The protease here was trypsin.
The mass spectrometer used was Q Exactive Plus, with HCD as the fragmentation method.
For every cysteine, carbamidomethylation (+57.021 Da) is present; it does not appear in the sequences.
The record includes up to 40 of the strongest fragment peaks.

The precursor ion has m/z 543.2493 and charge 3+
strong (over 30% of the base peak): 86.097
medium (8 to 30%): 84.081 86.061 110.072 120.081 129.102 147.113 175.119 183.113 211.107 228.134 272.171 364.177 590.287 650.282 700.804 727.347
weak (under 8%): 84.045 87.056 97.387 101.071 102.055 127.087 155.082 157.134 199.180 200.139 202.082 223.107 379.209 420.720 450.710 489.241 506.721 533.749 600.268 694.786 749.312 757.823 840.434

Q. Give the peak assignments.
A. 86.097: L/I immonium; 110.072: H immonium; 590.287: y5; 175.119: y1; 727.347: y6; 700.804: y12²⁺; 228.134: b2; 364.177: y6²⁺; 211.107: b2-NH3; 489.241: y4; 87.056: N immonium; 202.082: int(NS); 600.268: y10²⁺; 757.823: y13²⁺; 102.055: E immonium; 749.312: y13-NH3²⁺; 200.139: a2; 84.045: E-H2O immonium; 840.434: y7; 420.720: y7²⁺; 533.749: y9-H2O²⁺

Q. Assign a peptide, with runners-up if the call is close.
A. LNSNDEDIHTANER
Chance of being right: 0.99
Also possible: none in contention

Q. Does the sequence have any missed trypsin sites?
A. None were missed.

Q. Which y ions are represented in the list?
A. y1, y4, y5, y6, y7, y10, y12 and y13.